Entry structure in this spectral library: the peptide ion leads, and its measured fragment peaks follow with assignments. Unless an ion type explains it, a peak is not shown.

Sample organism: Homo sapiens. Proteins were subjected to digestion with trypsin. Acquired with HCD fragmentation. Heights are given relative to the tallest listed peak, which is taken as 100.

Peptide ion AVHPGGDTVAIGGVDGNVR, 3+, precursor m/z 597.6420
(773.389 100.0%) (y8)
(905.448 47.1%) (b10)
(445.251 45.7%) (y4)
(143.118 38.3%) (a2)
(716.368 33.9%) (y7)
(560.278 33.7%) (y5)
(735.341 28.4%) (b8)
(129.102 27.3%) (int. GV-CO)
(834.408 23.4%) (b9)
(175.119 19.6%) (y1)
(886.473 15.1%) (y9)
(308.171 14.1%) (b3)
(157.134 13.9%) (int. AI-CO)
(717.329 10.7%) (b8-H2O)
(171.113 9.0%) (b2)
(327.130 9.0%) (int. PGGD)
(659.346 7.7%) (y6)
(816.397 7.5%) (b9-H2O)
(201.123 6.8%) (int. TV)
(183.113 6.7%) (int. TV-H2O)
(957.513 6.5%) (y10)
(173.129 5.1%) (int. TV-CO)
(185.129 5.1%) (int. AI)
(287.098 5.0%) (int. DGN)
(158.092 4.9%) (y1-NH3)
(1132.569 4.7%) (b13)
(228.135 4.1%) (int. IGG)
(756.363 4.1%) (y8-NH3)
(274.188 3.9%) (y2)
(634.296 3.9%) (b7)
(272.160 3.5%) (int. TVA)
(157.097 3.2%) (int. GV)
(527.246 3.2%) (int. PGGDTV)
(235.119 3.1%) (int. HP)
(290.162 3.0%) (b3-H2O)
(877.446 2.9%) (a10)
(707.348 2.8%) (a8)
Reliability: 0.99

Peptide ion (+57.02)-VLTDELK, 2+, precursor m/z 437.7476
(129.102 100.0%) (a1)
(72.081 62.6%) (imm(V))
(86.097 36.3%) (imm(L/I))
(242.186 24.3%) (a2)
(84.081 23.1%) (imm(K-NH3))
(605.313 19.1%) (y5)
(346.124 9.8%) (int. TDE)
(260.197 9.1%) (y2)
(718.397 9.0%) (y6)
(147.113 8.8%) (y1)
(459.208 4.9%) (int. LTDE)
(217.082 4.6%) (int. TD)
(130.086 4.5%) (y1-NH3)
(371.228 4.0%) (b3)
(504.266 2.9%) (y4)
(389.238 2.8%) (y3)
(74.061 2.8%) (imm(T))
(270.181 2.6%) (b2)
(245.077 2.2%) (int. DE)
(215.139 1.7%) (int. LT)
(700.389 1.7%) (y6-H2O)
(84.045 1.6%) (imm(E-H2O))
(102.055 1.6%) (imm(E))
(358.161 1.2%) (int. DEL)
(330.166 1.0%) (int. LTD)
Reliability: 0.90

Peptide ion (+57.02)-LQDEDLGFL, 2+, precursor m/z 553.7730
(120.081 100.0%) (imm(F))
(86.097 99.4%) (imm(L/I))
(143.118 23.3%) (a1)
(132.102 19.9%) (y1)
(658.268 9.2%) (b5)
(299.171 7.4%) (b2)
(84.045 5.9%) (imm(E-H2O))
(177.102 5.8%) (int. GF-CO)
(279.170 5.4%) (y2)
(102.055 4.3%) (imm(E))
(414.197 3.5%) (b3)
(101.071 3.4%) (imm(Q))
(543.240 2.9%) (b4)
(641.238 2.1%) (b5-NH3)
(205.097 2.0%) (int. GF)
(640.258 1.6%) (b5-H2O)
(488.163 1.4%) (int. QDED)
(171.113 1.3%) (b1)
Reliability: 0.90